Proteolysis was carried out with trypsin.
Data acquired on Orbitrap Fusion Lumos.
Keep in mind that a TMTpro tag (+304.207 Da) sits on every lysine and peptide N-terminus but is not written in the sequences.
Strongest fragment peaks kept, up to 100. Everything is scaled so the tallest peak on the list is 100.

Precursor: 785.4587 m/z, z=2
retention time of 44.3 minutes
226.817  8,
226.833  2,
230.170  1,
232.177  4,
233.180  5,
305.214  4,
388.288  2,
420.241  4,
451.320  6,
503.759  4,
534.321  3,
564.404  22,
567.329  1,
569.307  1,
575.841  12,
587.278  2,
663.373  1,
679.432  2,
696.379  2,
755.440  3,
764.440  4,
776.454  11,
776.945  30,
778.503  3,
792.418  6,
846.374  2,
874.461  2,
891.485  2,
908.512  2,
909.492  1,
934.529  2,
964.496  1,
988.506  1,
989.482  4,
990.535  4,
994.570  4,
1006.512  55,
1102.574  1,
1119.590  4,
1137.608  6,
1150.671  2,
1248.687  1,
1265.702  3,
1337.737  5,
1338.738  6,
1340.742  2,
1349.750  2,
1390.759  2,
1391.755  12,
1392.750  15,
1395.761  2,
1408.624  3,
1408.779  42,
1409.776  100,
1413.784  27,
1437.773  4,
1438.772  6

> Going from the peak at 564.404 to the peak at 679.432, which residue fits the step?
Observed difference: 115.028. Matching residue: aspartate (D). Residue mass: 115.027.

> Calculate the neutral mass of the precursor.
First m/z − 1.00728, then × 2: 1568.903 Da.

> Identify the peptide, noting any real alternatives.
DRSEVDLK (99%)

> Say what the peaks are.
1006.512 -> b6, 776.945 -> precursor-NH3++, 564.404 -> y2, 575.841 -> y7++, 776.454 -> precursor-H2O++, 451.320 -> y1, 792.418 -> b4, 989.482 -> b6-NH3, 503.759 -> b6++, 994.570 -> y6, 305.214 -> tag ion, 1119.590 -> b7, 420.241 -> b1, 778.503 -> y4, 891.485 -> b5, 679.432 -> y3, 874.461 -> b5-NH3, 1150.671 -> y7, 1102.574 -> b7-NH3, 988.506 -> b6-H2O, 567.329 -> y7-NH3++, 663.373 -> b3

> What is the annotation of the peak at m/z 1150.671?
Ion: y7. m/z: 1150.671. Corresponds to the last 7 residues (RSEVDLK), charge 1+.

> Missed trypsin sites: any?
1 (after R2).

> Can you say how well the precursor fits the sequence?
The calculated m/z equals 785.4582; accordingly, the error equals +0.6 ppm.